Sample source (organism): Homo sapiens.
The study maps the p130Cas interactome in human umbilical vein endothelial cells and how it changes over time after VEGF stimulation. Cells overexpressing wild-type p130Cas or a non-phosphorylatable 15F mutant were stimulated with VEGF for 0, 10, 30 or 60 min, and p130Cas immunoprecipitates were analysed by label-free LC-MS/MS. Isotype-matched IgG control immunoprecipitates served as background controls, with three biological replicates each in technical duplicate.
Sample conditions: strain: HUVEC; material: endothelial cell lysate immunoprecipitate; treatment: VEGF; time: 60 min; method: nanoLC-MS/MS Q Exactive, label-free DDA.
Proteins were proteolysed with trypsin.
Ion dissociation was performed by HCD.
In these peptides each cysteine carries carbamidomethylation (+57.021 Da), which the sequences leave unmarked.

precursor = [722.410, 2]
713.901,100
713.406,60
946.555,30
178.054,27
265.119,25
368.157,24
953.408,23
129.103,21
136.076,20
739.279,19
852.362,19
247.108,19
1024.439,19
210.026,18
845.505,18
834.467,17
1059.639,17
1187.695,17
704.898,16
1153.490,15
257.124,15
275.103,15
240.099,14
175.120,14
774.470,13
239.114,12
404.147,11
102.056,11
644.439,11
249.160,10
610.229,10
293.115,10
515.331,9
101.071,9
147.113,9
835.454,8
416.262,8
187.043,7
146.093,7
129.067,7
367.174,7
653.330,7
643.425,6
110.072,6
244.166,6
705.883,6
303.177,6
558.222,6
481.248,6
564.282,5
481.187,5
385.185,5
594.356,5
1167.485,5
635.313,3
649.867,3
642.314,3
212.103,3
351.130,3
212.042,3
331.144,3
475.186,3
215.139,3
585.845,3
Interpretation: QQQLTAMKVLQR - 50%; or QQQLTAMKVIQR - 50%
Fragment matches (first sequence): 175.120 [y1] | 303.177 [y2] | 416.262 [y3] | 515.331 [y4] | 643.425 [y5] | 774.470 [y6] | 845.505 [y7] | 946.555 [y8] | 1059.639 [y9] | 1187.695 [y10] | 594.356 [y10^2] | 257.124 [b2] | 385.185 [b3] | 585.845 [y10-NH3^2] | 649.867 [y11-NH3^2] | 239.114 [b2-H2O] | 240.099 [b2-NH3] | 367.174 [b3-H2O] | 368.157 [b3-NH3] | 481.248 [b4-NH3] | 653.330 [b6-NH3] | 101.071 [a1] | 713.406 [prec-H2O^2] | 713.901 [prec-NH3^2] | 215.139 [internal LT]